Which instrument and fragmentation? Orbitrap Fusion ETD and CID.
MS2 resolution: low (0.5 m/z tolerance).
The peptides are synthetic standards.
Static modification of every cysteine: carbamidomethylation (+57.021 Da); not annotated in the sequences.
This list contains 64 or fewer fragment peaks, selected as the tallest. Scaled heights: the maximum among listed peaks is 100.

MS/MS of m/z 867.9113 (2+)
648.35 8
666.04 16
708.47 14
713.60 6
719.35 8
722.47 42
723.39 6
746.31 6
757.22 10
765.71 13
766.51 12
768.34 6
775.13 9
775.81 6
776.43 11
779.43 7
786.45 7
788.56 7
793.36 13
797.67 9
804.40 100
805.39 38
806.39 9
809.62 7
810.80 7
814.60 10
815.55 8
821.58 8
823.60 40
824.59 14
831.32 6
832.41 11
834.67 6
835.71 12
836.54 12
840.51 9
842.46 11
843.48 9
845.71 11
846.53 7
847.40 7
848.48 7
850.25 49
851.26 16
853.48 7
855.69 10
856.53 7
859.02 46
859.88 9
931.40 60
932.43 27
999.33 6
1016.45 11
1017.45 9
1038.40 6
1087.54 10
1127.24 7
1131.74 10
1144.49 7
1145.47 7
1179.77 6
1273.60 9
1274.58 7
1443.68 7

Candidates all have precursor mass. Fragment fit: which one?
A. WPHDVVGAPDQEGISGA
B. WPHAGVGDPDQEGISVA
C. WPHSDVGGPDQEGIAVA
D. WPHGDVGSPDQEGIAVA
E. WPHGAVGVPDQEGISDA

Option: E; peptide: WPHGAVGVPDQEGISDA. Match counts for b and y ions: 4 for A, 4 for B, 5 for C, 3 for D and 15 for E.

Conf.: firm
Assignments: b6 = 648.35, b13²⁺ = 666.04, y7 = 719.35, b14²⁺ = 722.47, y16²⁺ = 775.13, a8 = 776.43, b8-H2O = 786.45, b8 = 804.40, b8 iso1 = 805.39, b16²⁺ = 823.60, precursor-H2O²⁺ = 859.02, y9 = 931.40, y9 iso1 = 932.43, b10 = 1016.45, b10 iso1 = 1017.45, y11 = 1087.54, b11 = 1144.49, b12 = 1273.60, b12 iso1 = 1274.58, b14 = 1443.68